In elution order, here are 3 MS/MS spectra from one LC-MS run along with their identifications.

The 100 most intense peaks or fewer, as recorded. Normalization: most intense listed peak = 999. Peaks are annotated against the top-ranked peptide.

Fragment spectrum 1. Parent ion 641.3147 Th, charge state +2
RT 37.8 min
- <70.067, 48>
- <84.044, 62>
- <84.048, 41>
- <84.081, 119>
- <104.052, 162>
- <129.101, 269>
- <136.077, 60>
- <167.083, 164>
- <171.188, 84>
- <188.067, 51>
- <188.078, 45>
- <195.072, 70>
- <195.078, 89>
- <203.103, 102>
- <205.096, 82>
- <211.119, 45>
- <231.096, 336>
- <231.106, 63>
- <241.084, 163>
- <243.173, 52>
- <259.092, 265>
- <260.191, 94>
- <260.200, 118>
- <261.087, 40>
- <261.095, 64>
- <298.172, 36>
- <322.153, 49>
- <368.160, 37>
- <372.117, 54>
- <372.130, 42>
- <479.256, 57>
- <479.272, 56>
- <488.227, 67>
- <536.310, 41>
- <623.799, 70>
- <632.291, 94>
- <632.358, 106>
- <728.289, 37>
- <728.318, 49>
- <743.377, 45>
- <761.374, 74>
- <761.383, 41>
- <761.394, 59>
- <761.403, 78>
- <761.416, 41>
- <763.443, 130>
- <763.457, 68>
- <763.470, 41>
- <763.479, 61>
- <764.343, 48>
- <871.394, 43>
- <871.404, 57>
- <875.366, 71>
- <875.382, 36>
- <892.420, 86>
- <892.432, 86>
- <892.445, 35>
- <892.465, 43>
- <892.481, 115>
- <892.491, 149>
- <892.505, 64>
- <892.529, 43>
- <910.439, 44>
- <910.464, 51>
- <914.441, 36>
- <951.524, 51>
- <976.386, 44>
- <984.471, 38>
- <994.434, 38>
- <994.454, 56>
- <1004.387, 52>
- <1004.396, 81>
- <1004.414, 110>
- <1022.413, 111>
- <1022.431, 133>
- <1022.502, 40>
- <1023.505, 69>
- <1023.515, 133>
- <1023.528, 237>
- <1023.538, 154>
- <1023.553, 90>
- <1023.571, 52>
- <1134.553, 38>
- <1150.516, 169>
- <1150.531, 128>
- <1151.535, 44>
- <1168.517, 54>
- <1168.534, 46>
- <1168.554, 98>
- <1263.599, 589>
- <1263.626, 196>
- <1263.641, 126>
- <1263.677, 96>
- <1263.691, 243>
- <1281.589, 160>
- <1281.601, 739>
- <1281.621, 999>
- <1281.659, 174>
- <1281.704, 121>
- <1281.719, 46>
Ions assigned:
y2 +KL 260.200
y4 +FE 536.310
y6 +AR 763.443
y7 +E 892.491
y8 +M 1023.528
b2 +EE 259.092
b8 1022.431
b9 +K 1150.516
y2-NH3 243.173
y9-H2O 1134.553
b2-H2O 241.084
b3-H2O 372.117
b6-H2O 728.289
b7-H2O 875.366
b8-H2O 1004.414
a2 231.096
a8 994.434
precursor 1281.621
internal MEAR 488.227
E-H2O immonium 84.044
K-NH3 immonium 84.081
M immonium 104.052
Candidate peptides:
- EEMEARFEKL - confident
Chemical formula: C55H88N14O19S; Calculated monoisotopic mass: 1280.6071 Da

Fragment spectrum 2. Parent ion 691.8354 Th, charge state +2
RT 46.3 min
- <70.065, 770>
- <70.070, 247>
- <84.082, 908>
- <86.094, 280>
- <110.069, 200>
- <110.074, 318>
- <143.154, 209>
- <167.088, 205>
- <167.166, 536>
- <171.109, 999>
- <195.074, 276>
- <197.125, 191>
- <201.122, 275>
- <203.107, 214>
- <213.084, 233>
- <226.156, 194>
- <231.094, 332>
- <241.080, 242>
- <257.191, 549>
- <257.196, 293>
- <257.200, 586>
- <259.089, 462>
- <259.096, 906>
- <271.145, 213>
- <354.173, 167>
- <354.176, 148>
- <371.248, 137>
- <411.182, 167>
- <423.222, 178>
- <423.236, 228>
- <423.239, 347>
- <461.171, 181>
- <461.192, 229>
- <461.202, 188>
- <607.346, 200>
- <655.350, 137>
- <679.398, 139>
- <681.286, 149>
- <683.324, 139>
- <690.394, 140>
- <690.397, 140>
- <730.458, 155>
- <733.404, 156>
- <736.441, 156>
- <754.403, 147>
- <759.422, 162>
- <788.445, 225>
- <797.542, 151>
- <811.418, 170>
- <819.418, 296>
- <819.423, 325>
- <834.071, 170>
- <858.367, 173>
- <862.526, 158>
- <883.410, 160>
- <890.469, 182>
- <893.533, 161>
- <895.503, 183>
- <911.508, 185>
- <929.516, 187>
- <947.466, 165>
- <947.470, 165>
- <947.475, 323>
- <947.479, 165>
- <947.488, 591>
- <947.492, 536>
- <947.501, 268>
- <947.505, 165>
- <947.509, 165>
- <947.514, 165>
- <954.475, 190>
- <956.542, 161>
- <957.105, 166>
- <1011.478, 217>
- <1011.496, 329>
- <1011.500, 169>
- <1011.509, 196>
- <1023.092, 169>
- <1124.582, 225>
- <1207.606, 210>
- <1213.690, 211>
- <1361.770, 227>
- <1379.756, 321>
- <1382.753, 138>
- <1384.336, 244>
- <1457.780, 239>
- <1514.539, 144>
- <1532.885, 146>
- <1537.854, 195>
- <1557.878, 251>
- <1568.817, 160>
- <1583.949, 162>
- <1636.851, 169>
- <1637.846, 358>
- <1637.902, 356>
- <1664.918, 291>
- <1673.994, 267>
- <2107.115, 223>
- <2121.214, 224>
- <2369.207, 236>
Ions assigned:
y3 +RTF 423.236
y8 954.475
y9 +G 1011.496
y10 +I 1124.582
b2 +EE 259.096
y6-CH4SO 690.397
y9-CH4SO 947.501
b2-H2O 241.080
precursor-NH3²⁺ 683.324
Candidate peptides:
- EEIGAEM[+15.9949]ALRTF - fairly confident
Chemical formula: C59H95N15O21S; Calculated monoisotopic mass: 1381.6548 Da

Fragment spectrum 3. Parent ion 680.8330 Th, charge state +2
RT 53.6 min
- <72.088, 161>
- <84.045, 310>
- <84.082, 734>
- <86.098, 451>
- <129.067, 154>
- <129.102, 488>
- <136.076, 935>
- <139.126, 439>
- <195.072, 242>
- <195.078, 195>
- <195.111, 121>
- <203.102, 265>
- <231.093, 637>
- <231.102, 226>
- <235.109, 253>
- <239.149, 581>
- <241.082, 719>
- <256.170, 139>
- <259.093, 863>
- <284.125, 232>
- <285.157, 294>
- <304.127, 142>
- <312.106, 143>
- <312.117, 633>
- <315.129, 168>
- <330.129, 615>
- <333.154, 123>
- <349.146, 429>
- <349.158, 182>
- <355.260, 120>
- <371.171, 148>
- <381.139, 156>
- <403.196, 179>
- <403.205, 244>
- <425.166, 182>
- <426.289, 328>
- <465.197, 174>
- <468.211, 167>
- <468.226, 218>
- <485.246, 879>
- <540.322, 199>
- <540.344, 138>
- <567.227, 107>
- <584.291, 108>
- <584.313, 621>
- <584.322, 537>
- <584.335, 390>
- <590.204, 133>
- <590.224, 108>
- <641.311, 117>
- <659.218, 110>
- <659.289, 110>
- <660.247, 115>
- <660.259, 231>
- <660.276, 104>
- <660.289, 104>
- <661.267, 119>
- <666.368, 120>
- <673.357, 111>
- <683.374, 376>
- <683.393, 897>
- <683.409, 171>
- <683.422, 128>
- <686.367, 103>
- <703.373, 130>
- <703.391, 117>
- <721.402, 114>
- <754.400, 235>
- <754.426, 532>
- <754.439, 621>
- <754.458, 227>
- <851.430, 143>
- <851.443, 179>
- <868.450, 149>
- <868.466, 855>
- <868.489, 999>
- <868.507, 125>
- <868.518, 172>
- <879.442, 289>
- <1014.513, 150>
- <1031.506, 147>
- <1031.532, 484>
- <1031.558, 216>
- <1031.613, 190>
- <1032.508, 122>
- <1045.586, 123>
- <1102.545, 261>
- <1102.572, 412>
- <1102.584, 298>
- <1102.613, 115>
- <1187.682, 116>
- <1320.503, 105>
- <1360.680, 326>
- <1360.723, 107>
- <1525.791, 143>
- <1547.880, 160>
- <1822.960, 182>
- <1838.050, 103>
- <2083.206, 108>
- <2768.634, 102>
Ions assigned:
y3 +RYF 485.246
y4 +V 584.322
y5 +V 683.393
y6 +A 754.426
y7 +N 868.466
y8 +Y 1031.532
y9 +A 1102.572
b2 +EE 259.093
b3 +A 330.129
y3-NH3 468.226
y5-NH3 666.368
y7-NH3 851.443
b2-H2O 241.082
b3-H2O 312.117
b5-NH3 590.204
b6-H2O 660.259
b9-H2O 1014.513
a2 231.102
internal NAV 285.157
E-H2O immonium 84.045
Y immonium 136.076
b6-H2O 13C 661.267
Candidate peptides:
- EEAYNAVVRYF - confident
Chemical formula: C63H89N15O19; Calculated monoisotopic mass: 1359.6459 Da

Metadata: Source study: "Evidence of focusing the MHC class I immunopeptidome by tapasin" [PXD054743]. The sample is from Homo sapiens. Non-denaturing cell lysis, MHC class I immunoaffinity purification with pan-HLA class I antibody W6/32, acid elution of peptides, fractionation into 9 peptide pools per line; DDA on a SCIEX TripleTOF 5600+. Enzyme field: none; sample not digested. Instrument for these spectra: TripleTOF 5600.